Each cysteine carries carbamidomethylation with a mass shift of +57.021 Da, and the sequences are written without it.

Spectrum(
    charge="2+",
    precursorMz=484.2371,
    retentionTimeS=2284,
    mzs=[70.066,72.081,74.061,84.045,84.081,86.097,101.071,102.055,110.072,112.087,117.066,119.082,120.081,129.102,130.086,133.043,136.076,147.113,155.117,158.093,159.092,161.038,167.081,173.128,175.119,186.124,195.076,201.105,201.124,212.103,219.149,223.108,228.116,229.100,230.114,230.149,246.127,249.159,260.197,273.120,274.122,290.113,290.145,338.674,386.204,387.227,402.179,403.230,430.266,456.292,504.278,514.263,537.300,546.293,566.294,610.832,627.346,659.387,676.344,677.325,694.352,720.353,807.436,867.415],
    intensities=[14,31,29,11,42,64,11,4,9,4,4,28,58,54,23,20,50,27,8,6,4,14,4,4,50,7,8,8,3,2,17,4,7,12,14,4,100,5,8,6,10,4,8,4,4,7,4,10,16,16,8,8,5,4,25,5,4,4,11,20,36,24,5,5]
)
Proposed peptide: CIQYLDR
Chance of being right: 0.99
Not ruled out: n/a
Precursor mass error: +0.4 ppm
Explained intensity: 45%
Cleavages seen: 6 of 6
Source protein: vesicle-fusing ATPase (DPMN_176516, A0A9D4E720)
Species: Dreissena polymorpha
Observed mass: 966.460 Da
Labelled peaks: 246.127 (a2), 86.097 (imm. L/I), 136.076 (imm. Y), 175.119 (y1), 694.352 (y5), 566.294 (y4), 677.325 (y5-NH3), 133.043 (a1), 84.045 (imm. Q-NH3), 676.344 (y5-H2O), 101.071 (imm. Q), 274.122 (b2), 403.230 (y3), 290.145 (y2), 273.120 (y2-NH3), 158.093 (y1-NH3), 807.436 (y6), 386.204 (y3-NH3), 338.674 (y5-H2O^2), 112.087 (imm. R-NH3), 402.179 (b3)

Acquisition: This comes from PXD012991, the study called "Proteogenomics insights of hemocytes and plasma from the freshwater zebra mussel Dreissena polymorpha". Organism of origin: Dreissena polymorpha. Protein digestion was performed with trypsin. Spectrometer: Q Exactive.